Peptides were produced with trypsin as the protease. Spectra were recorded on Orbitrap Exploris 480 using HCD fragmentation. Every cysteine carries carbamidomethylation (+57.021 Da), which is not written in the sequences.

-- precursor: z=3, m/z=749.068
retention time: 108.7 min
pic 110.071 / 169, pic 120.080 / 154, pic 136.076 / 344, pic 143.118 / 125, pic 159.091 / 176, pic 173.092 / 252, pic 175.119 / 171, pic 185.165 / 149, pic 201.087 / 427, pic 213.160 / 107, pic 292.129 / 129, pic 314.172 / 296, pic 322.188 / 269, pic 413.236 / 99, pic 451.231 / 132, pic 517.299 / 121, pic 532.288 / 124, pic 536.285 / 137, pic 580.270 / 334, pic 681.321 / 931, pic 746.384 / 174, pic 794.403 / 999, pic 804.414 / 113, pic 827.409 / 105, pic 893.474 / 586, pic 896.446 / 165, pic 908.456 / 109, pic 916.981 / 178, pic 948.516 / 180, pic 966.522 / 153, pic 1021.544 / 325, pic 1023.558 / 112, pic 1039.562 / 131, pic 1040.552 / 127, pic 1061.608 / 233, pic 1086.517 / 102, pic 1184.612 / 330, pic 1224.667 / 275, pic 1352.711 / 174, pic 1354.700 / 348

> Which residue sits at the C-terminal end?
Arginine (R).

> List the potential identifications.
AEIVLLDHGLYQVLTEEFR
P(correct): 99%
Alternative assignments: none in contention

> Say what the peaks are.
175.119  y_1
322.188  y_2
451.231  y_3
580.270  y_4
681.321  y_5
794.403  y_6
893.474  y_7
1354.700  y_11
746.384  y_12^2+
916.981  y_15^2+
966.522  y_16^2+
201.087  b_2
314.172  b_3
413.236  b_4
948.516  b_9
1061.608  b_10
1224.667  b_11
1352.711  b_12
173.092  a_2
185.165  internal IV-28
213.160  internal IV
292.129  internal YQ
110.071  imm(H)
120.080  imm(F)
136.076  imm(Y)

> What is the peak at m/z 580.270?
m/z 580.270: y_4, the last 4 residues (EEFR), charge 1+.

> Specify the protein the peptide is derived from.
AarF domain-containing protein kinase 1 (Adck1, A0A8I5Y874), residues 325 to 343.

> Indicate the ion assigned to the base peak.
m/z 794.403 represents y_6, namely the last 6 residues (LTEEFR), charge 1+.